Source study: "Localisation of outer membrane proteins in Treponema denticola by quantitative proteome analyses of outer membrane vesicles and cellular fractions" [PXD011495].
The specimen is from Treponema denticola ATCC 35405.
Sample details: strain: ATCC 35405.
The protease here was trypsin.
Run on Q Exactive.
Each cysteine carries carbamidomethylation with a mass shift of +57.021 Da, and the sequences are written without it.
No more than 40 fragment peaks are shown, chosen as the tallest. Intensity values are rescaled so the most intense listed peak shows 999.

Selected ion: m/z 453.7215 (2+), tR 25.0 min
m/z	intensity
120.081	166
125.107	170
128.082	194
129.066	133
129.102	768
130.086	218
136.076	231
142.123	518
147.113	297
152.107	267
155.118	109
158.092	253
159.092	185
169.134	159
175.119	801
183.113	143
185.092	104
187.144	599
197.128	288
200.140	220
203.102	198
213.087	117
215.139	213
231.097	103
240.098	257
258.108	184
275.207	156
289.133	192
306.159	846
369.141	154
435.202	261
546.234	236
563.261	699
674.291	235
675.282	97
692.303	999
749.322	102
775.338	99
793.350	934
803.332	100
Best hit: LTEQEMR
ID confidence: 99%
Elemental formula: C36H63N11O14S; Calculated mass: 905.4277 Da; Mass error: +0.9 ppm; Cleavages seen: 6 of 6; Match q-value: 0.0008; Protein match: TIR domain-containing protein (TDE_1618, Q73M91); Protein's organism: Treponema denticola; Precursor neutral mass: 905.428 Da; Residues whose order the peaks leave open: none
Peak identities:
mz,ion
158.092,y1-NH3
175.119,y1
187.144,a2
197.128,b2-H2O
203.102,internal-TE-CO
213.087,internal-TE-H2O
215.139,b2
231.097,internal-TE
240.098,internal-EQ-H2O
258.108,internal-EQ
289.133,y2-NH3
306.159,y2
435.202,y3
546.234,y4-NH3
563.261,y4
674.291,y5-H2O
675.282,y5-NH3
692.303,y5
775.338,y6-H2O
793.350,y6